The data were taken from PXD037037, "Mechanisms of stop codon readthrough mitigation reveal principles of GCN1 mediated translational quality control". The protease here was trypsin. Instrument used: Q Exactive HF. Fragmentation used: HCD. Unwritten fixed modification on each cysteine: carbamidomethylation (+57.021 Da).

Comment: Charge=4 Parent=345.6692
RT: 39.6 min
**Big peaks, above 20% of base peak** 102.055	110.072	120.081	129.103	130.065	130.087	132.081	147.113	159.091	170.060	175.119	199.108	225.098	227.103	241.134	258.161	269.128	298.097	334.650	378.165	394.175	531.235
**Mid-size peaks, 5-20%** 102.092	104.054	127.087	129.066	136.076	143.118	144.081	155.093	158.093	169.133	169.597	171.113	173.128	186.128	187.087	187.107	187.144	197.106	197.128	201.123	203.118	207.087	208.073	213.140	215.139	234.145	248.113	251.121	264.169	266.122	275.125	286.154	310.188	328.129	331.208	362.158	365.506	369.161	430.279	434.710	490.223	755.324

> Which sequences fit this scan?
WVPEISHHCSK
Match probability: 0.99

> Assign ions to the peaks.
110.072,imm H
129.103,y1-H2O
258.161,a2
159.091,imm W
147.113,y1
531.235,y4
130.087,y1-NH3
378.165,y6++
394.175,y3
102.055,imm E
334.650,y5++
286.154,b2
490.223,y8-H2O++
365.506,y9+++
266.122,y4++
234.145,y2
434.710,y7++
755.324,y6
369.161,y6-H2O++
362.158,internal SHH

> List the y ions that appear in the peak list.
y1, y2, y3, y4, y5, y6, y7 and y9.

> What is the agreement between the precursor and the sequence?
The error is +1.8 ppm relative to the theoretical m/z of 345.6686.